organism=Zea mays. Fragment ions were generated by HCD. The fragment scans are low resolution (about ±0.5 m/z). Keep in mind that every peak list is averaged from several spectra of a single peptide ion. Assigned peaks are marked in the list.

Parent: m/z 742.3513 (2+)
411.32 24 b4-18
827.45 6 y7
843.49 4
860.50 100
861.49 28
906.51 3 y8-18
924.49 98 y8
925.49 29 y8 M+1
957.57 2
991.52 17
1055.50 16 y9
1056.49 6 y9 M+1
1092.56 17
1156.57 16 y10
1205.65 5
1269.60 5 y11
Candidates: {"LTLTMPASM(ox)SMER": "50%", "LTLTMPASMSM(ox)ER": "40%"}
Protein's organism: Zea mays